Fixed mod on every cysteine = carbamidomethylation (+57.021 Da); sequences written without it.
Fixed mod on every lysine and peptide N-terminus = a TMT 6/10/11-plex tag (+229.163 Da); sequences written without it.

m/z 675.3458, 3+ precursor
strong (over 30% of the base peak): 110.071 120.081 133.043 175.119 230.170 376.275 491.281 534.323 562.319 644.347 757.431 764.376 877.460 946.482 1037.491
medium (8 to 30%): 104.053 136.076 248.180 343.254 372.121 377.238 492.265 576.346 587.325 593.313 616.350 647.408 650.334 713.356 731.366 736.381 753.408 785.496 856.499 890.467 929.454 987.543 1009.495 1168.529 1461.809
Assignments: {"175.119": "y1", "587.325": "y6", "644.347": "y7", "757.431": "y8", "856.499": "y9", "987.543": "y10", "377.238": "b1", "492.265": "b2", "593.313": "b3", "650.334": "b4", "764.376": "b5", "877.460": "b6", "1037.491": "b7", "1168.529": "b8", "736.381": "a5", "1009.495": "a7", "104.053": "imm. M", "120.081": "imm. F", "133.043": "imm. C(cam)", "230.170": "cleaved tag"}
Peptide matches:
1) FDTGNLCMVIGGANLGR	99%
Molecular formula: C83[13C]4H143N24[15N]O26S2; Calculated mass: 2023.0182 Da; Error: -1.3 ppm; Bonds covered: 12 of 16; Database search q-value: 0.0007; Organism: Homo sapiens; Precursor neutral mass: 2023.016 Da

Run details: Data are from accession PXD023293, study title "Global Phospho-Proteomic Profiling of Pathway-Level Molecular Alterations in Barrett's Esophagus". Material from Homo sapiens was analysed. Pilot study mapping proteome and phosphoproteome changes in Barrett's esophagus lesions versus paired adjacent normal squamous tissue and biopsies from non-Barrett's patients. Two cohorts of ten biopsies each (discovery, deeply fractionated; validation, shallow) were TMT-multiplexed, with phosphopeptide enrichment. Conditions of this sample: material: esophageal biopsy; multiplexed: Barrett's esophagus, paired adjacent normal and non-Barrett's control biopsies. Enzyme used for proteolysis: trypsin. Spectrometer: Q Exactive HF-X. Fragments with a clear isotope pattern were recalculated as singly charged ions.